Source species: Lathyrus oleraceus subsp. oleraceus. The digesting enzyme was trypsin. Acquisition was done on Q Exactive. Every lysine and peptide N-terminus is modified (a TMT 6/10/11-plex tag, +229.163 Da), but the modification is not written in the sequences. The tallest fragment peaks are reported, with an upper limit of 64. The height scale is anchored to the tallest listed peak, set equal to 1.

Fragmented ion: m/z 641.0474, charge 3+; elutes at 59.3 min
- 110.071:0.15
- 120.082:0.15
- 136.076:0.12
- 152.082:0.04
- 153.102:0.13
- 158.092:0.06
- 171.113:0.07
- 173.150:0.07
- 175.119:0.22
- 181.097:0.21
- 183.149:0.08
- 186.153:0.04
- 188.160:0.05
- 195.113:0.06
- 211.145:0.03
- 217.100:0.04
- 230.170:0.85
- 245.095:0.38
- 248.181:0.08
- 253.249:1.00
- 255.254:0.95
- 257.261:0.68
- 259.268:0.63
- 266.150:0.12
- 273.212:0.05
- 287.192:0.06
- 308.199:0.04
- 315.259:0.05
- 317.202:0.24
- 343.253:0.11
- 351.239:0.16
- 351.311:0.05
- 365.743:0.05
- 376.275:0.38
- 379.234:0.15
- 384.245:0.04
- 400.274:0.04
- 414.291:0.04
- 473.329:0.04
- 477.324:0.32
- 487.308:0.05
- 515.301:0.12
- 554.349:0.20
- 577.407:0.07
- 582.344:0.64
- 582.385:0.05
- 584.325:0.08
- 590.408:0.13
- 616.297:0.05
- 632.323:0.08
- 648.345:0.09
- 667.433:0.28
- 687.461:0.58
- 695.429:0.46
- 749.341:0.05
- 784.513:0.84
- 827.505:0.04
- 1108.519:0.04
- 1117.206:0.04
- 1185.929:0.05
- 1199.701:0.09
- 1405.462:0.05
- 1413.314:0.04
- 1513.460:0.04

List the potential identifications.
{"SPPAIPM[Oxidation]PTPPLTK": "very high, 99%"}

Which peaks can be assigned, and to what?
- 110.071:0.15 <unassigned>
- 120.082:0.15 <unassigned>
- 136.076:0.12 <unassigned>
- 152.082:0.04 <unassigned>
- 153.102:0.13 <unassigned>
- 158.092:0.06 <unassigned>
- 171.113:0.07 <unassigned>
- 173.150:0.07 <unassigned>
- 175.119:0.22 <unassigned>
- 181.097:0.21 <unassigned>
- 183.149:0.08 <unassigned>
- 186.153:0.04 <unassigned>
- 188.160:0.05 <unassigned>
- 195.113:0.06 <unassigned>
- 211.145:0.03 <unassigned>
- 217.100:0.04 <unassigned>
- 230.170:0.85 <tag ion>
- 245.095:0.38 <unassigned>
- 248.181:0.08 <unassigned>
- 253.249:1.00 <unassigned>
- 255.254:0.95 <unassigned>
- 257.261:0.68 <unassigned>
- 259.268:0.63 <unassigned>
- 266.150:0.12 <int. PPA>
- 273.212:0.05 <unassigned>
- 287.192:0.06 <y3-NH3++>
- 308.199:0.04 <int. PPL>
- 315.259:0.05 <unassigned>
- 317.202:0.24 <b1+>
- 343.253:0.11 <unassigned>
- 351.239:0.16 <unassigned>
- 351.311:0.05 <unassigned>
- 365.743:0.05 <unassigned>
- 376.275:0.38 <y1+>
- 379.234:0.15 <int. PPAI>
- 384.245:0.04 <y5-NH3++>
- 400.274:0.04 <unassigned>
- 414.291:0.04 <unassigned>
- 473.329:0.04 <unassigned>
- 477.324:0.32 <y2+>
- 487.308:0.05 <unassigned>
- 515.301:0.12 <unassigned>
- 554.349:0.20 <a4+>
- 577.407:0.07 <unassigned>
- 582.344:0.64 <b4+>
- 582.385:0.05 <unassigned>
- 584.325:0.08 <unassigned>
- 590.408:0.13 <y3+>
- 616.297:0.05 <unassigned>
- 632.323:0.08 <unassigned>
- 648.345:0.09 <unassigned>
- 667.433:0.28 <a5+>
- 687.461:0.58 <y4+>
- 695.429:0.46 <b5+>
- 749.341:0.05 <unassigned>
- 784.513:0.84 <y5+>
- 827.505:0.04 <unassigned>
- 1108.519:0.04 <unassigned>
- 1117.206:0.04 <unassigned>
- 1185.929:0.05 <unassigned>
- 1199.701:0.09 <unassigned>
- 1405.462:0.05 <unassigned>
- 1413.314:0.04 <unassigned>
- 1513.460:0.04 <unassigned>

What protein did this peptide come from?
Omega-amidase (KIW84_051227, A0A9D5ADB7, Pisum sativum), residues 63 to 76.

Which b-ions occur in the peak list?
b1, b4 and b5.

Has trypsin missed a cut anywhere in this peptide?
It has none.

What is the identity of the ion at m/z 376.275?
That peak, m/z 376.275, is y1+: the last residue (K), charge 1+.